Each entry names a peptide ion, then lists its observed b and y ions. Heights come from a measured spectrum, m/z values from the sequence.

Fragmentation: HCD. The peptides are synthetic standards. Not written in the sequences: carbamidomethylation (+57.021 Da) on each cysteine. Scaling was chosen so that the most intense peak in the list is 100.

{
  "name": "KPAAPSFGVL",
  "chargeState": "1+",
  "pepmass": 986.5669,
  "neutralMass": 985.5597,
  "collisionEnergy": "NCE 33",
  "ions": [[619.345, 100, "y(6)"], [368.229, 100, "b(4)"], [855.472, 50, "b(9)"], [699.382, 43, "b(7)"], [690.382, 37, "y(7)"], [297.192, 25, "b(3)"], [858.472, 24, "y(9)"], [226.155, 20, "b(2)"], [552.314, 17, "b(6)"], [756.404, 17, "b(8)"], [435.260, 10, "y(4)"], [465.282, 10, "b(5)"], [231.170, 5, "y(2)"]]
}

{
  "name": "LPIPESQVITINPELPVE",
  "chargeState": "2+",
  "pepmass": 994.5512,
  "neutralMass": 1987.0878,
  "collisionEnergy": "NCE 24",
  "ions": [[344.182, 100, "y(3)"], [1644.921, 22, "b(15)"], [1305.741, 18, "b(12)"], [683.361, 17, "y(6)"], [1191.698, 16, "b(11)"], [797.404, 12, "y(7)"], [977.567, 11, "b(9)"], [457.266, 8, "y(4)"], [864.483, 5, "b(8)"], [1078.614, 4, "b(10)"], [1531.837, 4, "b(14)"], [1011.536, 3, "y(9)"], [247.129, 3, "y(2)"], [324.228, 2, "b(3)"], [148.060, 1, "y(1)"], [765.414, 1, "b(7)"], [586.308, 1, "y(5)"]]
}

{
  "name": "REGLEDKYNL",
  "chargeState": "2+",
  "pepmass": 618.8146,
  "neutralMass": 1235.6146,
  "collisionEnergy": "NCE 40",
  "ions": [[700.326, 100, "b(6)"], [828.421, 33, "b(7)"], [585.299, 30, "b(5)"], [456.257, 17, "b(4)"], [496.246, 14, "b(8)++"], [246.145, 6, "y(2)"], [343.172, 5, "b(3)"], [286.151, 4, "b(2)"], [132.102, 4, "y(1)"], [991.484, 3, "b(8)"], [553.267, 3, "b(9)++"], [414.714, 1, "b(7)++"], [409.208, 1, "y(3)"]]
}

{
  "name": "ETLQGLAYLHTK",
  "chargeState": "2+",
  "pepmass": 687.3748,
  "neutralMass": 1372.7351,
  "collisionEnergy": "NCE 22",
  "ions": [[902.509, 100, "y(8)"], [732.404, 78, "y(6)"], [572.330, 75, "y(10)++"], [661.367, 51, "y(5)"], [385.219, 35, "y(3)"], [1030.568, 34, "y(9)"], [248.160, 29, "y(2)"], [498.303, 28, "y(4)"], [515.788, 26, "y(9)++"], [472.240, 25, "b(4)"], [231.098, 22, "b(2)"], [845.488, 18, "y(7)"], [622.854, 18, "y(11)++"], [642.346, 15, "b(6)"], [344.182, 14, "b(3)"], [713.383, 12, "b(7)"], [1126.589, 9, "b(10)"], [147.113, 9, "y(1)"], [529.262, 9, "b(5)"], [1143.652, 9, "y(10)"], [876.446, 7, "b(8)"], [989.530, 5, "b(9)"], [1227.637, 4, "b(11)"], [451.758, 1, "y(8)++"]]
}

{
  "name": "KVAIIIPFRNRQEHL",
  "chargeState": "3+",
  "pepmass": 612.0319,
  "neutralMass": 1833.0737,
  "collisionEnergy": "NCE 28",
  "ions": [[803.962, 100, "y(13)++"], [853.497, 47, "y(14)++"], [711.902, 19, "y(11)++"], [768.444, 16, "y(12)++"], [655.360, 11, "y(10)++"], [132.102, 9, "y(1)"], [228.171, 6, "b(2)"], [299.208, 3, "b(3)"], [598.818, 3, "y(9)++"], [412.292, 2, "b(4)"], [269.161, 1, "y(2)"], [476.757, 1, "y(7)++"]]
}

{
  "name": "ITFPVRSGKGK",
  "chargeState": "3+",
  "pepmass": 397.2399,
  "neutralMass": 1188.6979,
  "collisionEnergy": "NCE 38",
  "ions": [[828.505, 100, "y(8)"], [147.113, 89, "y(1)"], [414.756, 43, "y(8)++"], [204.134, 39, "y(2)"], [731.452, 14, "y(7)"], [215.139, 12, "b(2)"], [488.290, 9, "y(9)++"], [476.283, 7, "y(5)"], [714.430, 6, "b(6)"], [632.384, 6, "y(6)"]]
}

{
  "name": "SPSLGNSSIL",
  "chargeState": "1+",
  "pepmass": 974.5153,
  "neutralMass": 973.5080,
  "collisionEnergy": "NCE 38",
  "ions": [[185.092, 100, "b(2)"], [272.124, 81, "b(3)"], [556.273, 18, "b(6)"], [442.230, 16, "b(5)"], [385.208, 15, "b(4)"], [643.305, 10, "b(7)"], [245.186, 7, "y(2)"], [132.102, 2, "y(1)"]]
}